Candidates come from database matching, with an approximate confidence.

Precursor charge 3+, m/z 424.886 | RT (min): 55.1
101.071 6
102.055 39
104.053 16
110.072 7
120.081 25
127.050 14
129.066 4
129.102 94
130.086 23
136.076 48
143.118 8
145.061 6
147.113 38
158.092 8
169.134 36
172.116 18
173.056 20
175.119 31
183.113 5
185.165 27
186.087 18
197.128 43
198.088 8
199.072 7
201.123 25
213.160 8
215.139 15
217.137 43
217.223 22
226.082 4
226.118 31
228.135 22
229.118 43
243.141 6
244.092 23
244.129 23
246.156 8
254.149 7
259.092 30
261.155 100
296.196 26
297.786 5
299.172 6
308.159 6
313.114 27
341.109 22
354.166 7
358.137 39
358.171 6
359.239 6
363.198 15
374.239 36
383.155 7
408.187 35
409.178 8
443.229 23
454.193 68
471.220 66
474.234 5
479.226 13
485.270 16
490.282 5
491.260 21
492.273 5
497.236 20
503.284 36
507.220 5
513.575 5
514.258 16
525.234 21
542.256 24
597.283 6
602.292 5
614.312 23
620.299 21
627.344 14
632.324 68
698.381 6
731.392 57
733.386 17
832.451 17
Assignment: N(deam)GANLAVEEINK - 0.98
Modifications: deamidation on N1 | Formula: C53H89N15O21 | Bonds covered: 10 of 11 | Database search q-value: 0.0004 | From protein: ABC transporter substrate-binding protein (IGS65_000420, A0AAX1K2I9) | Position in protein: 61-72 | Taxon: Streptococcus mutans | Observed mass: 1271.636 Da | Stretches of unproven order: N1-G2
Assignments: 101.071 int GA-CO | 102.055 immonium E | 129.066 int GA | 129.102 y1-H2O | 130.086 y1-NH3 | 145.061 a2 | 147.113 y1 | 158.092 int AN-CO | 173.056 b2 | 186.087 int AN | 201.123 int VE-CO | 226.082 b3-H2O | 228.135 int NL | 229.118 int VE | 243.141 y4-H2O^2+ | 244.092 b3 | 244.129 y2-NH3 | 259.092 int EE | 261.155 y2 | 299.172 int ANL | 341.109 b4-NH3 | 358.137 b4 | 374.239 y3 | 454.193 b5-NH3 | 471.220 b5 | 485.270 y4-H2O | 503.284 y4 | 514.258 a6 | 525.234 b6-NH3 | 542.256 b6 | 614.312 y5-H2O | 632.324 y5 | 731.392 y6

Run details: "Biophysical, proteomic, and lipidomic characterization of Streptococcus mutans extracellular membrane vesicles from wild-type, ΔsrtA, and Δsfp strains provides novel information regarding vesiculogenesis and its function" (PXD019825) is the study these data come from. The analysed material came from Streptococcus mutans serotype C. Enzymatic digestion was performed using trypsin. The instrument used was Q Exactive HF.